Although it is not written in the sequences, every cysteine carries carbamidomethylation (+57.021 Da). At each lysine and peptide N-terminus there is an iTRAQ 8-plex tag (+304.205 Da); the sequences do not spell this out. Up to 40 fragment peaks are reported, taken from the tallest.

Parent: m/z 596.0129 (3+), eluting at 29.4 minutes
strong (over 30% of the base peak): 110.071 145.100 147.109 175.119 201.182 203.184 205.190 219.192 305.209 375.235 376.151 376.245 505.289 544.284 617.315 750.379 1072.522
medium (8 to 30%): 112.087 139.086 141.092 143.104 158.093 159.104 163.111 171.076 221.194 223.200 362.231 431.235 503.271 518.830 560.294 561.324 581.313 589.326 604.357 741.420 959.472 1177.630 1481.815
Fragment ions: 175.119 [y1] | 375.235 [y3] | 750.379 [y6] | 376.245 [b1] | 505.289 [b2] | 604.357 [b3] | 518.830 [b4++] | 158.093 [y1-NH3] | 376.151 [int. PYD] | 112.087 [imm(R-NH3)] | 305.209 [whole tag]
Peptide matches:
- AEVKPYDVTR (confidence 99%)
Molecular formula: C66[13C]14H132N20[15N]2O23 | Calculated mass: 1785.0246 Da | Precursor error: -4.3 ppm | Source protein: Supervillin (SVIL, A0A452EVW2) | Taxon: Capra hircus

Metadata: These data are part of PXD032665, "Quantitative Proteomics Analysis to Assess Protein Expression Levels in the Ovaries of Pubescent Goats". The sample comes from Capra hircus. Sample conditions: strain: Anhui white goat; material: ovary; itraq mix: prepubertal and pubertal ovaries. Digestion: trypsin. MS instrument: Q Exactive HF.